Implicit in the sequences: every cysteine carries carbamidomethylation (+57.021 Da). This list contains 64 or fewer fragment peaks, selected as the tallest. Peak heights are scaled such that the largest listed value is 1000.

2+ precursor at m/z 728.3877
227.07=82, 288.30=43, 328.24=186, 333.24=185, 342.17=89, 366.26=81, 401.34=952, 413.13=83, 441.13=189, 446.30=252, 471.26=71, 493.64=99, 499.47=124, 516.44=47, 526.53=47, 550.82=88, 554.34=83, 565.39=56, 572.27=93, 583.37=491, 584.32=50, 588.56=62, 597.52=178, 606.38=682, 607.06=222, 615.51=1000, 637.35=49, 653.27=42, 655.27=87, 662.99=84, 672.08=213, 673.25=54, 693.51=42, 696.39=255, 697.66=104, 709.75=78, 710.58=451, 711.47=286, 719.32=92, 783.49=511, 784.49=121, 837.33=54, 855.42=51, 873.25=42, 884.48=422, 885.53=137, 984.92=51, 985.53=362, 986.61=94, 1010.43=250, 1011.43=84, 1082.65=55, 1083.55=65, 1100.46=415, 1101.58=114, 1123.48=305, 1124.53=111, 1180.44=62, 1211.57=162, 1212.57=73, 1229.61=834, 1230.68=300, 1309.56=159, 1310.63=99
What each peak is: 333.24: y3 +GEK; 446.30: y4 +L; 583.37: y5 +H; 696.39: y6 +L; 783.49: y7 +S; 884.48: y8 +T; 985.53: y9 +T; 493.64: y9^2+; 1100.46: y10 +D; 550.82: y10^2+; 1229.61: y11 +E; 615.51: y11^2+; 672.08: y12^2+ +I; 227.07: b2 +LI; 471.26: b4 +ED; 572.27: b5 +T; 873.25: b8 +TSL; 1010.43: b9 +H; 1123.48: b10 +L; 1180.44: b11 +G; 1309.56: b12 +E; 565.39: y5-18; 1082.65: y10-18; 1083.55: y10-17; 1211.57: y11-18; 662.99: y12-18^2+; 554.34: b5-18; 855.42: b8-18; 328.24: a3; 655.27: b6-18 or b12^2+; 719.32: precursor-18^2+; 584.32: y5 isotope; 784.49: y7 isotope; 885.53: y8 isotope; 986.61: y9 isotope; 1011.43: b9 isotope; 1101.58: y10 isotope; 1124.53: b10 isotope; 1230.68: y11 isotope; 1310.63: b12 isotope
Sequence: LIEDTTSLHLGEK, probability 0.99
Molecular formula: C63H106N16O23 | Calculated mass: 1454.7617 Da | Precursor mass error: -0.6 ppm | Neutral mass: 1454.761 Da | Stretches of unproven order: none

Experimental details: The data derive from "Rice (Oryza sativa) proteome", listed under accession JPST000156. The sample is from Oryza sativa. Experimental condition: material: undifferentiated cultured cells; extract: tryptic digest. Cleavage enzyme: trypsin. Note that the instrument was LTQ Orbitrap. MS2 resolution: low (0.5 m/z tolerance).